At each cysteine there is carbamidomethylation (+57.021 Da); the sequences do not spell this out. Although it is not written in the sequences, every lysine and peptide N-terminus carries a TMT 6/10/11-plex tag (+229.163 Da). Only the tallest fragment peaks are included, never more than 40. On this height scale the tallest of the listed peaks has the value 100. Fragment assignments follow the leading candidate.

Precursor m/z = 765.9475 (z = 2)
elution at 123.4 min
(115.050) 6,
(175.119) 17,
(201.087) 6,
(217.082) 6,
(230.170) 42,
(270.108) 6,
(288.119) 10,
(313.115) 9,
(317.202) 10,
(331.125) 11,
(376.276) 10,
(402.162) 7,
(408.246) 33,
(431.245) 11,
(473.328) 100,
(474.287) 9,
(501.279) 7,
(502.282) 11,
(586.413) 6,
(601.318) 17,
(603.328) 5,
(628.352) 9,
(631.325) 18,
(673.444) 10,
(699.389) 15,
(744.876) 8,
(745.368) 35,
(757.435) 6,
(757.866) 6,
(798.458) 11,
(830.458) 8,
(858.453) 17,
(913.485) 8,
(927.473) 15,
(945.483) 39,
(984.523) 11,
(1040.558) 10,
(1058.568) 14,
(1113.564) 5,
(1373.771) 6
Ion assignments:
* 376.28 = y1
* 473.33 = y2
* 586.41 = y3
* 673.44 = y4
* 317.20 = b1
* 431.25 = b2
* 502.28 = b3
* 631.33 = b4
* 745.37 = b5
* 858.45 = b6
* 945.48 = b7
* 1058.57 = b8
* 927.47 = b7-H2O
* 1040.56 = b8-H2O
* 474.29 = a3
* 603.33 = a4
* 830.46 = a6
* 757.44 = prec-NH3++
* 201.09 = int(AE)
* 230.17 = intact tag
Matches: {"SNAENISIPK": 0.99}
Formula: C61[13C]8H117N15[15N]2O21
Theoretical neutral mass: 1529.8819 Da
Bond coverage: 9 of 9
Source protein: Nebulin (Neb, A0A571BF58)
Position in protein: 4652-4661
Organism: Mus musculus
Measured neutral mass: 1529.880 Da

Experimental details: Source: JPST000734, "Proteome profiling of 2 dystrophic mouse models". Taxon: Mus musculus. Recorded for this sample: strain: C57BL/6 background; material: tibialis anterior muscle; health: mixed: healthy and Duchenne muscular dystrophy models; time: 16 weeks of age; multiplexed genotypes: wild type, mdx, mdx52 (3 mice each). Enzymatic digestion was performed using trypsin. Mass spectrometer Q Exactive, fragmentation HCD.